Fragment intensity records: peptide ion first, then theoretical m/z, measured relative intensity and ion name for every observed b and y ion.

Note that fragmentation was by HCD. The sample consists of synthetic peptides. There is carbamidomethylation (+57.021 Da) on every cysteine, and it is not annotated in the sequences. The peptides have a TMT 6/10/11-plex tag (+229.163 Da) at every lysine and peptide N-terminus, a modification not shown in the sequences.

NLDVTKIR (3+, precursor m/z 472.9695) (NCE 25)
175.1190	11	y1
344.2131	1	b1
423.2921	100	y5²⁺
565.3527	5	b6²⁺
572.3242	25	b3
621.8947	7	b7²⁺

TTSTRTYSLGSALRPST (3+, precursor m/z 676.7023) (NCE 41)
120.0655	12	y1
207.0975	27	y2
304.1503	100	y3
331.2179	49	b1
388.7268	43	b5²⁺
432.2656	39	b2
439.2507	6	b6²⁺
460.2514	13	y4
519.2976	63	b3
520.7823	6	b7²⁺
564.2983	28	b8²⁺
573.3355	18	y5
620.3453	41	b4
620.8404	16	b9²⁺
644.3726	20	y6
649.3511	32	b10²⁺
692.8671	88	b11²⁺
704.8808	5	y13²⁺
728.3857	79	b12²⁺
731.4046	38	y7
784.9277	41	b13²⁺
788.4261	99	y8
798.9207	7	y15²⁺
849.4445	13	y16²⁺
901.5101	38	y9
988.5422	47	y10
1151.6055	21	y11
1252.6532	18	y12
1384.7269	5	b11

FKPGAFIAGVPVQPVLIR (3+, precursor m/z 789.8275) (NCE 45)
175.1190	49	y1
288.2030	9	y2
367.7519	26	b2²⁺
377.2386	30	b1
401.2871	10	y3
416.2783	2	b3²⁺
444.7890	37	b4²⁺
480.3076	86	b5²⁺
500.3555	5	y4
539.3426	8	y10²⁺
553.8418	100	b6²⁺
597.4083	43	y5
610.3838	38	b7²⁺
645.9023	22	b8²⁺
674.4131	33	b9²⁺
723.9473	4	b10²⁺
725.4669	13	y6
734.4965	28	b2
824.5353	10	y7
831.5493	1	b3
888.5707	6	b4
921.5880	52	y8
959.6078	12	b5
1020.6564	2	y9
1077.6779	11	y10
1106.6763	10	b6
1148.7150	12	y11
1219.7604	2	b7
1261.7991	4	y12
1290.7975	3	b8
1347.8190	3	b9
1408.8674	1	y13
1633.9789	3	y16

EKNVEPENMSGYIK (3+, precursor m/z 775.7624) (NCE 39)
358.7390	7	b2²⁺
359.2128	10	b1
376.2757	83	y1
415.7604	34	b3²⁺
465.2946	28	b4²⁺
489.3598	34	y2
529.8160	100	b5²⁺
578.3423	16	b6²⁺
642.8636	33	b7²⁺
652.4232	13	y3
699.8851	46	b8²⁺
709.4446	36	y4
716.4707	4	b2
765.4053	6	b9²⁺
796.4766	37	y5
808.9213	4	b10²⁺
830.5136	13	b3
837.4321	6	b11²⁺
918.9637	3	b12²⁺
927.5171	12	y6
929.5820	12	b4
1041.5601	12	y7
1058.6246	25	b5
1267.6554	11	y9